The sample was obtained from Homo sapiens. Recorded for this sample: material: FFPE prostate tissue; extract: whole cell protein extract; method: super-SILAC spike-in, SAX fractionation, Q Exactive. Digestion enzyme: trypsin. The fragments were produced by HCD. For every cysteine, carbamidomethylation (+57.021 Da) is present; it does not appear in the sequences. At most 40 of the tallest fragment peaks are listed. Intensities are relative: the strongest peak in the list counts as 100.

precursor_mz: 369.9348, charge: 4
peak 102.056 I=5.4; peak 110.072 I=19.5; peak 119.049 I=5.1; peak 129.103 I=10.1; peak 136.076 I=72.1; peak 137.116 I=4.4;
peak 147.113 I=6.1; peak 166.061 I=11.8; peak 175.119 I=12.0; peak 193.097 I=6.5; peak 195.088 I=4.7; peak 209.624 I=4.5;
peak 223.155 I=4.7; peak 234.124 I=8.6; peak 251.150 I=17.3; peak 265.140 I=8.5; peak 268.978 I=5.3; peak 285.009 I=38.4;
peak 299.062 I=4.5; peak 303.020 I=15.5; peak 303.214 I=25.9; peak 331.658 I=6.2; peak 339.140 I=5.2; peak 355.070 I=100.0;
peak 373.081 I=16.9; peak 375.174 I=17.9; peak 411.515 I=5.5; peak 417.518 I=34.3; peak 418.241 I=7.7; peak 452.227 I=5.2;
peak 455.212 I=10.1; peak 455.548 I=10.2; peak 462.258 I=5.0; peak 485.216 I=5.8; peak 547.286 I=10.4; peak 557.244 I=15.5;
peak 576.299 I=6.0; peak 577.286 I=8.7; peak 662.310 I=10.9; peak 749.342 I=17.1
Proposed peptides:
- IIHGSGYSDEDKR, likely, 80%
- IIHGSGYSDEDRK, long shot, 10%
Peak identities, assuming the first: 136.076 Y immonium; 417.518 y11³⁺; 303.214 y2; 110.072 H immonium; 375.174 y6²⁺; 251.150 internal-IH; 749.342 y6; 557.244 y10²⁺; 175.119 y1; 662.310 y5; 547.286 y4; 455.548 y12³⁺ iso1; 455.212 y12³⁺; 265.140 y4-H2O²⁺; 418.241 y3; 331.658 y5²⁺; 485.216 y8²⁺; 102.056 E immonium; 339.140 internal-HGSG; 223.155 internal-IH-CO; 195.088 internal-HG; 209.624 y3²⁺